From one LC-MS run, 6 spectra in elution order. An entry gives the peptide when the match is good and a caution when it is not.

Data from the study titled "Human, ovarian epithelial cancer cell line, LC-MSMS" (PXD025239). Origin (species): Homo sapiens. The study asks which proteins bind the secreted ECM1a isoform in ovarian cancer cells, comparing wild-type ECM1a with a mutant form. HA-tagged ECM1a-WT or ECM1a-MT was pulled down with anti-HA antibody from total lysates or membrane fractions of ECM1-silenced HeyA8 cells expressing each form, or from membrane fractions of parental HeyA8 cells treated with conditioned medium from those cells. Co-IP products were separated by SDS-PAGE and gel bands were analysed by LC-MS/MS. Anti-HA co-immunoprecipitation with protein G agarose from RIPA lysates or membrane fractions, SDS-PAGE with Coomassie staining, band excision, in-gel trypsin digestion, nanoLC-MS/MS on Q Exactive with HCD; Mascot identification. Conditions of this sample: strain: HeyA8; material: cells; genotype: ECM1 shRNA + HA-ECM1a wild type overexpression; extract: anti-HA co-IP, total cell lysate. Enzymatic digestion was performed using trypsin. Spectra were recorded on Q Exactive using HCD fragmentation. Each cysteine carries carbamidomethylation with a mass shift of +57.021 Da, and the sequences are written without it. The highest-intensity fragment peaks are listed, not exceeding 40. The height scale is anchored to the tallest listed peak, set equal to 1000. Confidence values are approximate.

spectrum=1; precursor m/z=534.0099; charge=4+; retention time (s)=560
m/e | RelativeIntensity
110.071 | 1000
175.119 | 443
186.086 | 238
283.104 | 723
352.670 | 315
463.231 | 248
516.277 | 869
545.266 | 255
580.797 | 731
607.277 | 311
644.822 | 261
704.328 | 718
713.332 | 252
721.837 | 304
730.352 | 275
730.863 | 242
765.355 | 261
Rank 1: QGNLSSSGNQEGSQKRYHR (90%)
Modified residues: none; Source protein: Filaggrin-2 (FLG2, Q5D862)
Peak labels: [(110.071, "imm. H"), (175.119, "y1"), (186.086, "b2"), (283.104, "b3-NH3"), (516.277, "y8^2"), (545.266, "y14^3"), (580.797, "y9^2"), (644.822, "y10^2"), (713.332, "b8-H2O"), (721.837, "y12-NH3^2"), (730.352, "y12^2"), (765.355, "y13-NH3^2")]

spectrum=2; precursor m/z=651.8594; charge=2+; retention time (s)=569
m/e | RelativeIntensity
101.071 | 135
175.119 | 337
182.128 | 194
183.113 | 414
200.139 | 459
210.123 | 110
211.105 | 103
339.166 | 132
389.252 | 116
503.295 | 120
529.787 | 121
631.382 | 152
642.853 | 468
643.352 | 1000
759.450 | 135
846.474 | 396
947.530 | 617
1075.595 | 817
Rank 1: QVQTSQKNTLR (99%)
Modified residues: none; Source protein: Desmoplakin (DSP, P15924)
Peak labels: [(101.071, "a1"), (175.119, "y1"), (200.139, "a2"), (210.123, "b2-H2O"), (211.105, "b2-NH3"), (339.166, "b3-NH3"), (389.252, "y3"), (503.295, "y4"), (529.787, "y9-NH3^2"), (631.382, "y5"), (642.853, "precursor-H2O^2"), (643.352, "precursor-NH3^2"), (759.450, "y6"), (846.474, "y7"), (947.530, "y8"), (1075.595, "y9")]

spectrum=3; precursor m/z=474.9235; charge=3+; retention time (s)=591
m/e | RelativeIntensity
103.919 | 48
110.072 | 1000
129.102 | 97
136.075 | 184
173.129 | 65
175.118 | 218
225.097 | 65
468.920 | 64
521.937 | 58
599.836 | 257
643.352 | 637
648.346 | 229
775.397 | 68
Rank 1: HSGIPRGQASSAVR (90%)
Modified residues: none; Source protein: Filaggrin (FLG, P20930)
Peak labels: [(110.072, "imm. H"), (175.118, "y1"), (225.097, "b2"), (468.920, "precursor-H2O^3"), (599.836, "y12^2"), (643.352, "y13^2"), (648.346, "b6"), (775.397, "y8")]

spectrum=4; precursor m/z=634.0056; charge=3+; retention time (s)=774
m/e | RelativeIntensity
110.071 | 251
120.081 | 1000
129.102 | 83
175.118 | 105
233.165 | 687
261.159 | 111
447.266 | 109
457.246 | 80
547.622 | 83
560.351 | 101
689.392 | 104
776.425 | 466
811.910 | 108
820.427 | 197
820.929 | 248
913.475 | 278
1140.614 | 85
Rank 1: FLNEQKNLHSEISGKR (99%)
Modified residues: none; Source protein: Desmoplakin (DSP, P15924)
Peak labels: [(110.071, "imm. H"), (120.081, "imm. F"), (175.118, "y1"), (233.165, "a2"), (261.159, "b2"), (447.266, "y4"), (457.246, "y8^2"), (560.351, "y5"), (689.392, "y6"), (776.425, "y7"), (811.910, "y14-NH3^2"), (820.427, "y14^2"), (820.929, "y14^2 isotope"), (913.475, "y8"), (1140.614, "y10")]

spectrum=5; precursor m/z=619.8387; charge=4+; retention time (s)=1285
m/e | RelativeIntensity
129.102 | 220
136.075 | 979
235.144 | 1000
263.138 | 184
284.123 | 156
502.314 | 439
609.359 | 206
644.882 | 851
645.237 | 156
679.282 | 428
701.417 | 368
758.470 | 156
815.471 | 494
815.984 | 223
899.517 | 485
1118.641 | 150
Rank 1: YVMGNNPADLLAVDSRTGKLTLK (90%)
Modified residues: none; Source protein: Desmoglein-1 (DSG1, Q02413)
Peak labels: [(129.102, "y1-H2O"), (136.075, "imm. Y"), (235.144, "a2"), (263.138, "b2"), (284.123, "int PAD"), (502.314, "y9^2"), (609.359, "y11^2"), (644.882, "y12^2"), (679.282, "b6"), (701.417, "y13^2"), (815.471, "y15^2"), (899.517, "y17^2"), (1118.641, "y10")]

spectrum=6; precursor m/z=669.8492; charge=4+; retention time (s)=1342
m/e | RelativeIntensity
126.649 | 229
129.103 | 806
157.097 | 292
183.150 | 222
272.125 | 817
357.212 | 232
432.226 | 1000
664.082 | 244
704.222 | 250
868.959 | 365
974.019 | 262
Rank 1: GVDIVMDPLGGSDTAKGYNLLKPMGK (60%) / another sequence or form (40%)
Peak labels: [(129.103, "a2"), (157.097, "b2"), (272.125, "b3"), (432.226, "y4"), (868.959, "y17^2"), (974.019, "y19^2")]